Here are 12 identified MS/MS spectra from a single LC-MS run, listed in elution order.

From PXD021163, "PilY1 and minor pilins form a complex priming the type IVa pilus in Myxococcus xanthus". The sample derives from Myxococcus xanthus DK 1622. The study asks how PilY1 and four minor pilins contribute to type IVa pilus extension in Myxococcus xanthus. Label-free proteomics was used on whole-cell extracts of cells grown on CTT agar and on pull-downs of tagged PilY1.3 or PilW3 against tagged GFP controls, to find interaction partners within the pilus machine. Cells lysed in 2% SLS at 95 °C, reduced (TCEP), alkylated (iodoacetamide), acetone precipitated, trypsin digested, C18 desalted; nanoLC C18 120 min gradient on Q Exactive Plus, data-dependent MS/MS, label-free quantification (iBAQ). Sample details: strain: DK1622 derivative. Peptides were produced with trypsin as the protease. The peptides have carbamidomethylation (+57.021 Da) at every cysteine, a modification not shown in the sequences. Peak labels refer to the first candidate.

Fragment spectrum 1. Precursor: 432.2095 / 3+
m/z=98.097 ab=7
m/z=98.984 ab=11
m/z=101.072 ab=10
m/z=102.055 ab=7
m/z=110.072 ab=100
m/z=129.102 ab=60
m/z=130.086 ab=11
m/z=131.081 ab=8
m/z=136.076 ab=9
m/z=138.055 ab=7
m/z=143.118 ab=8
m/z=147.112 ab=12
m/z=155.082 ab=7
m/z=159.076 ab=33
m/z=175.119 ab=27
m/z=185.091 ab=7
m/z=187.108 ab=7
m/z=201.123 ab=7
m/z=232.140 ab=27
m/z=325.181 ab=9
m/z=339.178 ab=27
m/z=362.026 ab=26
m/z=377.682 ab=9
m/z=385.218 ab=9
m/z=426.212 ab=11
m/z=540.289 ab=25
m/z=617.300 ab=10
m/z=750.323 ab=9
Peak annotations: 175.119 y1; 232.140 y2; 617.300 y6; 377.682 y7++; 426.212 y8++; 159.076 b2; 131.081 a2; 185.091 int PS; 101.072 imm Q; 110.072 imm H
Peptide call: TGTPSPHAQADGR
Confidence: high
Elemental formula: C52H83N19O20 | Intensity explained: 48% | Protein match: 5`-nucleotidase (MXAN_5361, Q1D1G2) | Residues: 503-515 | Precursor neutral mass: 1293.607 Da | Residues the ladder does not order: T1-G2, T3-S5, A8-D11

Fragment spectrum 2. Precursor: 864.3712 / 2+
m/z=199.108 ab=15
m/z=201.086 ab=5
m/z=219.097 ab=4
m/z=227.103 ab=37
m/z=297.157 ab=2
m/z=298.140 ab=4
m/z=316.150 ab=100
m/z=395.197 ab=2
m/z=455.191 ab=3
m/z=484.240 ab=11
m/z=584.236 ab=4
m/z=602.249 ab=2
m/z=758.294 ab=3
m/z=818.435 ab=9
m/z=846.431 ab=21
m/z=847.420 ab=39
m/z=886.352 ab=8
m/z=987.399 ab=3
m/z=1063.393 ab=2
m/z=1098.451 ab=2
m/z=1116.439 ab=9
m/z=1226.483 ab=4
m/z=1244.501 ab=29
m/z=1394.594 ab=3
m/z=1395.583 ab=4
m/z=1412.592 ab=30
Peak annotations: 219.097 y2; 316.150 y3; 484.240 y5; 758.294 b7; 886.352 b8; 987.399 b9; 1116.439 b10; 1244.501 b11; 1412.592 b13; 201.086 y2-H2O; 298.140 y3-H2O; 1226.483 b11-H2O; 199.108 int PE-CO; 227.103 int PE; 297.157 int QPA
Peptide call: HSTSSEEQTEQPAPEA
Confidence: fairly high
Elemental formula: C69H106N20O32 | Intensity explained: 74% | Protein match: Membrane protein (MXAN_0441, Q1DF62) | Residues: 974-989 | Precursor neutral mass: 1726.728 Da | Residues the ladder does not order: H1-E7, P12-A13, E15-A16

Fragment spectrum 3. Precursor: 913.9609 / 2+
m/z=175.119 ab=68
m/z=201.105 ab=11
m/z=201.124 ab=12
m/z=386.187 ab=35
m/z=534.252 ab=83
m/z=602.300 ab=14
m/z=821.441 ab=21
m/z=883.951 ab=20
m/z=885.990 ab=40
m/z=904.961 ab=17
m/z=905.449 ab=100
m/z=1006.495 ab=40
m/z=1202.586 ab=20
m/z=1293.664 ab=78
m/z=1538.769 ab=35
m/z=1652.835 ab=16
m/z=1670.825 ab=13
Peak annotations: 175.119 y1; 534.252 y4; 1006.495 y8; 201.124 b2; 821.441 b8; 1293.664 b12; 1652.835 b15; 386.187 y3-NH3; 1202.586 y10-NH3; 904.961 parent-H2O++; 905.449 parent-NH3++
Peptide call: ISAQAHGRPFVEMPMR
Confidence: fairly high
Elemental formula: C79H127N25O21S2 | Intensity explained: 79% | Protein match: Histidinol-phosphate aminotransferase (hisC, Q1D556) | Residues: 122-137 | Precursor neutral mass: 1825.907 Da | Residues the ladder does not order: I1-S2, A3-R8, P9-E12, M13-M15

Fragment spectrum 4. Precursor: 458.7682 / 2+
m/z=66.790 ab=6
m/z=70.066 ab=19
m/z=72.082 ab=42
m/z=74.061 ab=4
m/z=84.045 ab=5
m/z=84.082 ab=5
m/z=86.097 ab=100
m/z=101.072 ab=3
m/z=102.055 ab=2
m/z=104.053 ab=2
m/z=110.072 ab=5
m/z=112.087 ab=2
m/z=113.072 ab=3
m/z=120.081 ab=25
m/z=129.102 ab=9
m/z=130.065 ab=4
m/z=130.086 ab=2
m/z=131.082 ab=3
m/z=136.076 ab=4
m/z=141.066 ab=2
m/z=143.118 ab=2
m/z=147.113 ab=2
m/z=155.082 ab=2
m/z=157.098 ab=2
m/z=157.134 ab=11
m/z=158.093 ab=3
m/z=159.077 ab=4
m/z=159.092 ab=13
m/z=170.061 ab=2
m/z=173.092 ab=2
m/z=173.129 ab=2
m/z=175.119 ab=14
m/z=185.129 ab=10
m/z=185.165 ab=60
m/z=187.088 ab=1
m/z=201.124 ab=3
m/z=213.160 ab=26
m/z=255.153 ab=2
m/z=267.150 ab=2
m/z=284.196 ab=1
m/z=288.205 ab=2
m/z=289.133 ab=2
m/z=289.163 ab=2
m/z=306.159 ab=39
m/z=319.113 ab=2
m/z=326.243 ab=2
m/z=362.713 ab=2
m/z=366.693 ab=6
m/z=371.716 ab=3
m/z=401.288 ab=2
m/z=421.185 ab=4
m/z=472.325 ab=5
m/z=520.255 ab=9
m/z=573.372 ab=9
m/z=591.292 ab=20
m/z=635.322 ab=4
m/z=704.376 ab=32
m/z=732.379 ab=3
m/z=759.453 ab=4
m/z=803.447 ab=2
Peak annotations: 175.119 y1; 306.159 y2; 421.185 y3; 520.255 y4; 591.292 y5; 704.376 y6; 803.447 y7; 213.160 b2; 326.243 b3; 158.093 y1-NH3; 289.133 y2-NH3; 185.165 a2; 157.134 int IA-CO; 185.129 int IA; 284.196 int VIA; 72.082 imm V; 86.097 imm L/I; 104.053 imm M; 112.087 imm R-NH3
Peptide call: LVIAVDMR
Confidence: high
Elemental formula: C40H73N11O11S | Intensity explained: 67% | Protein match: Oxidase, FAD binding (MXAN_1676, Q1DBP5) | Residues: 213-220 | Precursor neutral mass: 915.522 Da | Residues the ladder does not order: none
Likely co-fragmented peptide: GTWTAIIR (2+, m/z 459.26): 159.077 b2; 288.205 y2; 401.288 y3; 472.325 y4; 573.372 y5; 759.453 y6

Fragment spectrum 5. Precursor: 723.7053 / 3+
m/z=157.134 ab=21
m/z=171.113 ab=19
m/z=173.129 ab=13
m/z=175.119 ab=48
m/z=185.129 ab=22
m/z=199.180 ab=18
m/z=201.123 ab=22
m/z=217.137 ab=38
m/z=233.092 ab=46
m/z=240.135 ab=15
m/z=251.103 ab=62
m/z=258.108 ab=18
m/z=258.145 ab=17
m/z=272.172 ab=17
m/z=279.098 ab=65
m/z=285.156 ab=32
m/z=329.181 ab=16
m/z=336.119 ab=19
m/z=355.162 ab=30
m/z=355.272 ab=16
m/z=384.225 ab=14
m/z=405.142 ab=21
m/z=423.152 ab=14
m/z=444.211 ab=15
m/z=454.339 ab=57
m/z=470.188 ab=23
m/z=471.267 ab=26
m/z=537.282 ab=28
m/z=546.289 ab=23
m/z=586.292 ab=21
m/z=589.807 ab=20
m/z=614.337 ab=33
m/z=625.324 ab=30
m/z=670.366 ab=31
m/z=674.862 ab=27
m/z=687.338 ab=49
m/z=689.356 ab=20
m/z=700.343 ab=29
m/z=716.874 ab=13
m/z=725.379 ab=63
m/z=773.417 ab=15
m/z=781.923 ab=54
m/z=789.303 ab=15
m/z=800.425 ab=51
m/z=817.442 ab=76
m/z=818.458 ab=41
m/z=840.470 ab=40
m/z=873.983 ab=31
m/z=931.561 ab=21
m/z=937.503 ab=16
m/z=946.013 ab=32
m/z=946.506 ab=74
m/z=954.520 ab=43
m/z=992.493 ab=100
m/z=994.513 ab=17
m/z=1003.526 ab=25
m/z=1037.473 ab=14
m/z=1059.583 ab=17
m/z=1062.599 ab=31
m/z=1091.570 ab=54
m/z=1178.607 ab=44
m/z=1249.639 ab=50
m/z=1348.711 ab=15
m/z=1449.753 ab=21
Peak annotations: 175.119 y1; 670.366 y6; 840.470 y8; 954.520 y9; 1091.570 y10; 546.289 y10++; 1178.607 y11; 589.807 y11++; 1249.639 y12; 625.324 y12++; 1348.711 y13; 674.862 y13++; 1449.753 y14; 725.379 y14++; 781.923 y15++; 817.442 y16++; 873.983 y17++; 946.013 y19++; 1003.526 y20++; 279.098 b2; 336.119 b3; 423.152 b4; 537.282 y10-H2O++; 716.874 y14-NH3++; 773.417 y15-NH3++; 994.513 y20-H2O++; 405.142 b4-H2O; 251.103 a2; 157.134 int LA-CO; 171.113 int VA; 173.129 int SL-CO; 185.129 int LA; 201.123 int SL; 240.135 int GSL-H2O; 258.145 int GSL; 285.156 int NGL; 329.181 int GSLA
Peptide call: YDGSLALTVASHNGLGTSHLR
Confidence: high
Elemental formula: C93H149N29O31 | Intensity explained: 58% | Precursor neutral mass: 2168.094 Da | Residues the ladder does not order: G14-L15, G16-L20

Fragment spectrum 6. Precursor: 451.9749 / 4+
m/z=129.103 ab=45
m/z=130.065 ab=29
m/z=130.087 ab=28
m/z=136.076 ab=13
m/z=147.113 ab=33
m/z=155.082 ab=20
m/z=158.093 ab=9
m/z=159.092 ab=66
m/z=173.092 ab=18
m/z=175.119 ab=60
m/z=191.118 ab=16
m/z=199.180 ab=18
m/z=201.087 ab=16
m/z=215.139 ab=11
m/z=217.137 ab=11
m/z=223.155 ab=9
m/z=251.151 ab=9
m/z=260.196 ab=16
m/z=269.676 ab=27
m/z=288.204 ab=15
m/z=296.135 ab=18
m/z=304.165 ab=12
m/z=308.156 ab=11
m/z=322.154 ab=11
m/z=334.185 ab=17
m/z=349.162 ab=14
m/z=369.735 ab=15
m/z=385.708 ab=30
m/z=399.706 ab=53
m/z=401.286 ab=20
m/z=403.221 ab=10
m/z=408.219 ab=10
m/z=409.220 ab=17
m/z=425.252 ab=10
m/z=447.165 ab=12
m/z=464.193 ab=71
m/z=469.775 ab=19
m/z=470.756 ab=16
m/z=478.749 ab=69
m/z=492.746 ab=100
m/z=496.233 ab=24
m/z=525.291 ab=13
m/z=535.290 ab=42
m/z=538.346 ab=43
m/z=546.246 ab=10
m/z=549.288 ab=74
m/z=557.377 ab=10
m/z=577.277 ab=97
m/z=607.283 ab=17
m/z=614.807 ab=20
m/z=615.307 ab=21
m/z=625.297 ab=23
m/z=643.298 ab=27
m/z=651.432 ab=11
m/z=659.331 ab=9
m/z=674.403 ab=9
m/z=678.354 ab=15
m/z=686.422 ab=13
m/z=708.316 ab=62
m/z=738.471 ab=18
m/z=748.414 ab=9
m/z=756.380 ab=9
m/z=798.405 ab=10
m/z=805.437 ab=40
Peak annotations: 175.119 y1; 304.165 y2; 464.193 y3; 577.277 y4; 708.316 y5; 334.185 b6++; 798.405 b7; 399.706 b7++; 492.746 b8++; 549.288 b9++; 614.807 b10++; 158.093 y1-NH3; 447.165 y3-NH3; 155.082 int PG; 159.092 imm W; 615.307 b10++ isotope
Peptide call: RREPGAMWLMLCER
Confidence: high
Elemental formula: C76H125N25O20S3 | Intensity explained: 43% | Protein match: SnoaL-like domain-containing protein (MXAN_7348, Q1CVW7) | Residues: 43-56 | Precursor neutral mass: 1803.870 Da | Residues the ladder does not order: R1-A6
Likely co-fragmented peptide: ASHLSELEAESIHILR (4+, m/z 451.99): 288.204 y2; 296.135 b3; 401.286 y3; 409.220 b4; 538.346 y4; 625.297 b6; 651.432 y5

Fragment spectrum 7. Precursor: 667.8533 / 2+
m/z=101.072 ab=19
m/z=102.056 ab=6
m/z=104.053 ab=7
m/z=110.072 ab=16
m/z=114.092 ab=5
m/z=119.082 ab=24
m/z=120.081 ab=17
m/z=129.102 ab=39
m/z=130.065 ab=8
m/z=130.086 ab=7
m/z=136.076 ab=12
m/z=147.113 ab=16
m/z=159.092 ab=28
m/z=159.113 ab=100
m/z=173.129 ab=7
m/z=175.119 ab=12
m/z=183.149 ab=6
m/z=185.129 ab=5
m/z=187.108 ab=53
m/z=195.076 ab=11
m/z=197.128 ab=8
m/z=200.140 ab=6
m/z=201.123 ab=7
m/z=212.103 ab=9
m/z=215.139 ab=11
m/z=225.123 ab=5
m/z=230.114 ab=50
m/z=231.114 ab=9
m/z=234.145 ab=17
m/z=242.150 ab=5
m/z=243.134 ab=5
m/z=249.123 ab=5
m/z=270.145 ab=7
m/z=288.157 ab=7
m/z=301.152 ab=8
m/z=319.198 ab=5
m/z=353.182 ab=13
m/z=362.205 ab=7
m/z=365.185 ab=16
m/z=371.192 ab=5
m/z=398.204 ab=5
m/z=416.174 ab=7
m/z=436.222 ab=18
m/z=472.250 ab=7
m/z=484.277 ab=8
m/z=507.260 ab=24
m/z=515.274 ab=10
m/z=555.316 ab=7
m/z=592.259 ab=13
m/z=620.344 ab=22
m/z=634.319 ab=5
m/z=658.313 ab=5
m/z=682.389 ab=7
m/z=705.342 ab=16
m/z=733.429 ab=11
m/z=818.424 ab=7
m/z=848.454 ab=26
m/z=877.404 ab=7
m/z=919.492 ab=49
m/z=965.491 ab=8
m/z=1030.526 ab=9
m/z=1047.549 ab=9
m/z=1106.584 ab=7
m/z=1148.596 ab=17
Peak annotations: 147.113 y1; 234.145 y2; 365.185 y3; 436.222 y4; 507.260 y5; 620.344 y6; 733.429 y7; 848.454 y8; 919.492 y9; 1047.549 y10; 1148.596 y11; 187.108 b2; 288.157 b3; 129.102 y1-H2O; 130.086 y1-NH3; 1030.526 y10-NH3; 515.274 y10-H2O++; 270.145 b3-H2O; 398.204 b4-H2O; 159.113 a2; 173.129 int VT-CO; 185.129 int LA; 201.123 int VT; 212.103 int TQ-H2O; 230.114 int TQ; 301.152 int TQA; 101.072 imm Q; 104.053 imm M
Peptide call: SVTQADILAAMSK
Confidence: high
Elemental formula: C56H99N15O20S | Intensity explained: 63% | Protein match: Iron-sulfur cluster carrier protein (MXAN_3803, Q1D5T8) | Residues: 2-14 | Precursor neutral mass: 1333.692 Da | Residues the ladder does not order: S1-V2

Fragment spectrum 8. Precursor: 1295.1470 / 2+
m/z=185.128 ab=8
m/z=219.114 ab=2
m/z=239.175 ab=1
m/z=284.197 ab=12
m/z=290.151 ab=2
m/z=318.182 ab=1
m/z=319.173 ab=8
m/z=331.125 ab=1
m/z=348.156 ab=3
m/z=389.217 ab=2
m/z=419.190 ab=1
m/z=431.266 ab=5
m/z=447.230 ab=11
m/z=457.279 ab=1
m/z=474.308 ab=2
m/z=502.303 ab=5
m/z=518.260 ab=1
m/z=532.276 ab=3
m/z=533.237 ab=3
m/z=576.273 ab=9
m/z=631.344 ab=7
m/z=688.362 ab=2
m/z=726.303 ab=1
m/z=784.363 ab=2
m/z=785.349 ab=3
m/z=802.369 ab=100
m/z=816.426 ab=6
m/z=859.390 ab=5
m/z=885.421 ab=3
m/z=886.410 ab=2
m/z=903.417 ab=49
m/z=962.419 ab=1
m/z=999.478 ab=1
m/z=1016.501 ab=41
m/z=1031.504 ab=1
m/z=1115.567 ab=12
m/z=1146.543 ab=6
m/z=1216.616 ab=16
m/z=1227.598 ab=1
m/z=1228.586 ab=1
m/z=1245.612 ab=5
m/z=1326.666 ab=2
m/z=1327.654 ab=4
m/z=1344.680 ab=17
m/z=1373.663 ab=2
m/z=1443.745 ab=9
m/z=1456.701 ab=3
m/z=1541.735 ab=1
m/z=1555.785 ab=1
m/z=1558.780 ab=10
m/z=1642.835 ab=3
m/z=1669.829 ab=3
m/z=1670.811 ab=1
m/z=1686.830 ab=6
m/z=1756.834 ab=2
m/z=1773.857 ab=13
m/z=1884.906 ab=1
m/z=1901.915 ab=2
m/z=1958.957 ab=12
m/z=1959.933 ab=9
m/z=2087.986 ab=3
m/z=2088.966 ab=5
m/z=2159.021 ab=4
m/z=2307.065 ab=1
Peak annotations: 319.173 y3; 447.230 y4; 576.273 y5; 802.369 y7; 903.417 y8; 1016.501 y9; 1115.567 y10; 1216.616 y11; 1344.680 y12; 1443.745 y13; 1558.780 y14; 1686.830 y15; 1773.857 y16; 1901.915 y17; 1958.957 y18; 2087.986 y19; 2159.021 y20; 185.128 b2; 284.197 b3; 431.266 b4; 502.303 b5; 631.344 b6; 688.362 b7; 816.426 b8; 1146.543 b11; 1245.612 b12; 1373.663 b13; 784.363 y7-H2O; 785.349 y7-NH3; 999.478 y9-NH3; 1326.666 y12-H2O; 1327.654 y12-NH3; 1541.735 y14-NH3; 1756.834 y16-NH3; 1884.906 y17-NH3; 1227.598 b12-H2O; 1228.586 b12-NH3; 1456.701 b14-H2O; 1555.785 b15-H2O; 1669.829 b16-NH3; 474.308 a5; 219.114 int FA; 318.182 int VFA; 331.125 int SQD; 348.156 int FAE
Peptide call: ALVFAEGQSQDVQTVLTPEEQGSR
Confidence: high
Elemental formula: C110H177N31O41 | Intensity explained: 90% | Protein match: Polyketide synthase (MXAN_4297, Q1D4F1) | Residues: 998-1021 | Precursor neutral mass: 2588.279 Da | Residues the ladder does not order: A1-L2, P18-E19, G22-R24

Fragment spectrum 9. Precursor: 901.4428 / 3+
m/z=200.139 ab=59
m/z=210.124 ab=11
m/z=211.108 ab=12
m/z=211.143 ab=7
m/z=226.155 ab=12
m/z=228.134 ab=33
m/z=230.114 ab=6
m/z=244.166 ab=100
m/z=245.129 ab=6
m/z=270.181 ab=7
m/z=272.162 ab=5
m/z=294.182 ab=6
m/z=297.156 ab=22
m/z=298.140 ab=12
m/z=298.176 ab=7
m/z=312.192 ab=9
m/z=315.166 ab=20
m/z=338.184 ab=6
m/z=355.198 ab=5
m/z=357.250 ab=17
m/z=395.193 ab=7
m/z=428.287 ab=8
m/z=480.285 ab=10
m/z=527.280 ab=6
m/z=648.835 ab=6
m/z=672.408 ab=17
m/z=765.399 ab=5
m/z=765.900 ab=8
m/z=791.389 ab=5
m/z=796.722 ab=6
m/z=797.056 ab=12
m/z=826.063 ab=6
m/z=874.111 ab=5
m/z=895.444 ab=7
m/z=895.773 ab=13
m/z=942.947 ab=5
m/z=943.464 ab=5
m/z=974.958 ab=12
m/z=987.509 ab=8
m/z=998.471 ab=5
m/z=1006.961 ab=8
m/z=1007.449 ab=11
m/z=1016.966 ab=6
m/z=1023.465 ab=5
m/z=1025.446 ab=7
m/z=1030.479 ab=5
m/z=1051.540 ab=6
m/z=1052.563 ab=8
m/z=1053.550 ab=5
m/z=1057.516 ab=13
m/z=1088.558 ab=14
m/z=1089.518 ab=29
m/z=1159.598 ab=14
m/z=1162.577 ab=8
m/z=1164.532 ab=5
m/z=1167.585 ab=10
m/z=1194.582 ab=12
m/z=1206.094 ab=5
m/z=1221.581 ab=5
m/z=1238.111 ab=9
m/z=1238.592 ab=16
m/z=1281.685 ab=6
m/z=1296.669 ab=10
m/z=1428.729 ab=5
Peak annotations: 244.166 y2; 357.250 y3; 428.287 y4; 672.408 y6; 987.509 y9; 1088.558 y10; 1159.598 y11; 1296.669 y12; 648.835 y12++; 974.958 y18++; 1089.518 y20++; 1194.582 y22++; 796.722 y22+++; 228.134 b2; 315.166 b3; 226.155 y2-H2O; 1030.479 y19-NH3++; 1057.516 y20-CH4SO++; 1162.577 y22-CH4SO++; 210.124 b2-H2O; 211.108 b2-NH3; 297.156 b3-H2O; 298.140 b3-NH3; 395.193 b4-NH3; 1006.961 b19-H2O++; 1007.449 b19-NH3++; 1164.532 b22-H2O++; 1221.581 b23-NH3++; 200.139 a2; 895.444 parent-H2O+++; 895.773 parent-NH3+++; 211.143 int PI; 230.114 int TQ; 245.129 int PF; 294.182 int PIT-H2O; 298.176 int SPI; 312.192 int PIT; 797.056 y22+++ isotope
Peptide call: QVSPITQM[Oxidation]AGTFEHATGEEPFALPK
Confidence: high
Elemental formula: C120H184N30O39S | Intensity explained: 77% | Protein match: Dipeptidyl-peptidase (MXAN_3774, Q1D5W7) | Residues: 585-609 | Precursor neutral mass: 2701.307 Da | Residues the ladder does not order: Q1-V2, P4-I5, T6-Q7, M8-E13, G17-E19, P20-F21, P24-K25

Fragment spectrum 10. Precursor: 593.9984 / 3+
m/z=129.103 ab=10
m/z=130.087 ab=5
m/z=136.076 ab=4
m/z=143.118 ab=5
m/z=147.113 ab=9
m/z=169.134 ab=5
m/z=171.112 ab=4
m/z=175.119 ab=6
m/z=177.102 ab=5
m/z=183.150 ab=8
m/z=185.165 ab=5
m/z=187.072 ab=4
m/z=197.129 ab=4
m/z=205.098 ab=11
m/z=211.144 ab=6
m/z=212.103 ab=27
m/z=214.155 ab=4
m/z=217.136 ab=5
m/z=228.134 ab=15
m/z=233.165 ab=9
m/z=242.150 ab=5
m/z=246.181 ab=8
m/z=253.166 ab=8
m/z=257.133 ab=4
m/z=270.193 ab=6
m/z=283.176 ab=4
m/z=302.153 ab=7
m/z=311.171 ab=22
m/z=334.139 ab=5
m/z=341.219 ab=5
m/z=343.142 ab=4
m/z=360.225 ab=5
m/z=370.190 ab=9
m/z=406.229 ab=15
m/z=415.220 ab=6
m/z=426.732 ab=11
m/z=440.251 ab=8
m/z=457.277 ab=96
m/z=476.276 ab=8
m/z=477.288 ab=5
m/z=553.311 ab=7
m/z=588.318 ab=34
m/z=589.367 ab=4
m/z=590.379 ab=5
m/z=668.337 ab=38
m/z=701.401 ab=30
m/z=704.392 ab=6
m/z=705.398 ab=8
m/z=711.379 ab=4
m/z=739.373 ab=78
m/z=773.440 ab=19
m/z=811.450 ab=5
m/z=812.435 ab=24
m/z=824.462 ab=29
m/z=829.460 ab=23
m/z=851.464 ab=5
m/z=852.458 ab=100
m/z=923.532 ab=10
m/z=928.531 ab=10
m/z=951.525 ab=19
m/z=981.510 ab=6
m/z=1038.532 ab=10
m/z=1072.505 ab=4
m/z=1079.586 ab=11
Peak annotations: 147.113 y1; 246.181 y2; 360.225 y3; 457.277 y4; 588.318 y5; 701.401 y6; 829.460 y7; 928.531 y8; 270.193 b2; 553.311 b5; 668.337 b6; 739.373 b7; 370.190 b7++; 852.458 b8; 426.732 b8++; 951.525 b9; 1079.586 b10; 129.103 y1-H2O; 130.087 y1-NH3; 440.251 y4-NH3; 812.435 y7-NH3; 253.166 b2-NH3; 175.119 b3-H2O++; 711.379 a7; 824.462 a8; 923.532 a9; 187.072 int AD; 212.103 int PN; 214.155 int QL-CO; 228.134 int VQ; 242.150 int QL; 311.171 int PNV; 341.219 int LVQ; 343.142 int MPN
Peptide call: LRPADDALVQLMPNVK
Confidence: high
Elemental formula: C78H134N22O23S | Intensity explained: 78% | Protein match: Tryptophan halogenase (MXAN_1285, Q1DCT1) | Residues: 474-489 | Precursor neutral mass: 1778.973 Da | Residues the ladder does not order: L1-R2, P3-D5

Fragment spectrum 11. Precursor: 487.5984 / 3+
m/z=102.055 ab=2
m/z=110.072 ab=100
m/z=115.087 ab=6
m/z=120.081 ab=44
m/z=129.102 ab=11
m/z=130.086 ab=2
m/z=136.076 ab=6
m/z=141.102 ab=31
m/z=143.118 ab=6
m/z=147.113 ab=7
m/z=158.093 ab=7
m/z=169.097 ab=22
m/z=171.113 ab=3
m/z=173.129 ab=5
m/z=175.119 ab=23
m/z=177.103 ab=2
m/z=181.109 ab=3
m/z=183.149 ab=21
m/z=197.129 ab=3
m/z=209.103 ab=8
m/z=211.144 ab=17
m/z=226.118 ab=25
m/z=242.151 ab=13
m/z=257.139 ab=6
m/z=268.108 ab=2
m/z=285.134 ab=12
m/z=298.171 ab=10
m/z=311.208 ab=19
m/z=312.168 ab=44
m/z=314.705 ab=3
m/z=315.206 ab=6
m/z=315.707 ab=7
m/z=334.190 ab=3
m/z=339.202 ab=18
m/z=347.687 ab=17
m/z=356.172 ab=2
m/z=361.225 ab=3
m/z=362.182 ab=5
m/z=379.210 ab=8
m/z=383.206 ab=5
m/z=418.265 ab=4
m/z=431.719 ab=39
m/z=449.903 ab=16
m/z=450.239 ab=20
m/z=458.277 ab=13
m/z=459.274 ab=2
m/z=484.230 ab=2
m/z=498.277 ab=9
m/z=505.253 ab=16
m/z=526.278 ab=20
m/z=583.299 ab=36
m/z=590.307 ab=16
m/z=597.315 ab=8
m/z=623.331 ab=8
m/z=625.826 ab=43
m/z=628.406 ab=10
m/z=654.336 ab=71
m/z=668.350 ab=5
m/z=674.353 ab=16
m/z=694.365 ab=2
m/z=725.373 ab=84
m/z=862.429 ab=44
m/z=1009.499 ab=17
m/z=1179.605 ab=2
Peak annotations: 175.119 y1; 379.210 y3; 526.278 y4; 583.299 y5; 654.336 y6; 725.373 y7; 862.429 y8; 431.719 y8++; 1009.499 y9; 505.253 y9++; 1179.605 y11; 590.307 y11++; 625.826 y12++; 674.353 y13++; 449.903 y13+++; 211.144 b2; 339.202 b4; 158.093 y1-NH3; 362.182 y3-NH3; 183.149 a2; 311.208 a4; 141.102 int PA-CO; 143.118 int GL-CO; 169.097 int PA; 171.113 int GL; 181.109 int HA-CO; 209.103 int HA; 226.118 int PAG; 242.151 int AGL; 257.139 int FH-CO; 285.134 int FH; 356.172 int FHA; 623.331 int PAGLFH; 110.072 imm H; 120.081 imm F; 450.239 y13+++ isotope
Peptide call: LPAGLFHAAGFGFR
Confidence: high
Elemental formula: C71H101N19O15 | Intensity explained: 81% | Protein match: Outer membrane protein assembly factor BamA (MXAN_4728, Q1D383) | Residues: 698-711 | Precursor neutral mass: 1459.773 Da | Residues the ladder does not order: G12-F13

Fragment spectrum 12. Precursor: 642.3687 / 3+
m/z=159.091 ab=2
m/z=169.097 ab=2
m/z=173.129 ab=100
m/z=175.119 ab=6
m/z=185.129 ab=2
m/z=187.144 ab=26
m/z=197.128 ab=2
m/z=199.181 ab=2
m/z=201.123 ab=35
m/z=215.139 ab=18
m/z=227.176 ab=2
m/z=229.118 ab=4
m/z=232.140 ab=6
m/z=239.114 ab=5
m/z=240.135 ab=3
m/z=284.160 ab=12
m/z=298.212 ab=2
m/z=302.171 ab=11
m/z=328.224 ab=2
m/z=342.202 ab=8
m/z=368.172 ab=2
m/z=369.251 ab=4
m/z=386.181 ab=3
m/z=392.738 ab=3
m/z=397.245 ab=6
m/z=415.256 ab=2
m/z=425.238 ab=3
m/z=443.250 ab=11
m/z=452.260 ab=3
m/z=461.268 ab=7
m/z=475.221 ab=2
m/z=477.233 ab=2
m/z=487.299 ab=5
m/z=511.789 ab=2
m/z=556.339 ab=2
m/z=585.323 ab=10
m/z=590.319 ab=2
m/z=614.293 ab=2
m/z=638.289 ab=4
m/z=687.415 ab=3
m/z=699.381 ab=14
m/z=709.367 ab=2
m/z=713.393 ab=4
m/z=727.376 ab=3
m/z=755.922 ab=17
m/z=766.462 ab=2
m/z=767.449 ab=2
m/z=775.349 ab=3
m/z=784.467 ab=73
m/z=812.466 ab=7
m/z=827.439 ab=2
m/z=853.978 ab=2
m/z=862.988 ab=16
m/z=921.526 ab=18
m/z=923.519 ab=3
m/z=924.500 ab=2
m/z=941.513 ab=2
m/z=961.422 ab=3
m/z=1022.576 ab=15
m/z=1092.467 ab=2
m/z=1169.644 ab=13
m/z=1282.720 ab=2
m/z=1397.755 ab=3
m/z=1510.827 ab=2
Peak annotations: 175.119 y1; 487.299 y5; 687.415 y7; 784.467 y8; 392.738 y8++; 921.526 y9; 461.268 y9++; 1022.576 y10; 511.789 y10++; 1169.644 y11; 585.323 y11++; 1282.720 y12; 1397.755 y13; 699.381 y13++; 1510.827 y14; 755.922 y14++; 812.466 y15++; 862.988 y16++; 201.123 b2; 302.171 b3; 415.256 b4; 766.462 y8-H2O; 452.260 y9-H2O++; 853.978 y16-H2O++; 284.160 b3-H2O; 397.245 b4-H2O; 173.129 a2; 185.129 int AL; 187.144 int TL-CO; 197.128 int TL-H2O; 199.181 int LL-CO; 215.139 int TL; 227.176 int LL; 229.118 int LD; 239.114 int TH; 328.224 int TLL; 342.202 int LLD; 368.172 int FTH-H2O; 386.181 int FTH; 443.250 int TLLD; 477.233 int DIFT
Peptide call: TVTLLDIFTHPTVGALAR
Confidence: high
Elemental formula: C88H145N23O25 | Intensity explained: 88% | Protein match: Non-ribosomal peptide synthase (MXAN_4414, Q1D438) | Residues: 3851-3868 | Precursor neutral mass: 1924.084 Da | Residues the ladder does not order: T1-V2, T12-V13, G14-A17